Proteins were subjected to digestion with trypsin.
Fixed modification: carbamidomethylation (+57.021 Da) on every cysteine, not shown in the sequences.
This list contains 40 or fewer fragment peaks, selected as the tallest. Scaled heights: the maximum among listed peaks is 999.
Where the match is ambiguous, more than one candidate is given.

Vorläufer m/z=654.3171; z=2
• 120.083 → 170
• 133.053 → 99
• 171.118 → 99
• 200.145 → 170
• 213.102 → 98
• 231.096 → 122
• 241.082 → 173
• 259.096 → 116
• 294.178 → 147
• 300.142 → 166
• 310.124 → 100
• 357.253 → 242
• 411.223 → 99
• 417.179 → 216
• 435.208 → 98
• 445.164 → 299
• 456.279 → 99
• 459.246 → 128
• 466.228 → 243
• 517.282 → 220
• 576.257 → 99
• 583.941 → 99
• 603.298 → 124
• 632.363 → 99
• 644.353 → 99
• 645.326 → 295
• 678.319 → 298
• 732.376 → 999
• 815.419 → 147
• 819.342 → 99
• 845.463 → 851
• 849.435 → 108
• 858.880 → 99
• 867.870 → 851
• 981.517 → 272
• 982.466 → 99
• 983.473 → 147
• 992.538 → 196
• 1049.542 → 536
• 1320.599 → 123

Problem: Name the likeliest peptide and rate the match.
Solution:
1. EEGFLSQCPIK [99%]

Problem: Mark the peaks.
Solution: 120.08 F immonium, 231.10 a2, 241.08 b2-18, 259.10 b2, 357.25 y3, 445.16 b4-18, 517.28 y4, 576.26 b5, 645.33 y5, 732.38 y6, 845.46 y7, 992.54 y8, 1049.54 y9

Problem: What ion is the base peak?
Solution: It is y6 at m/z 732.376: the last 6 residues (SQCPIK), charge 1+.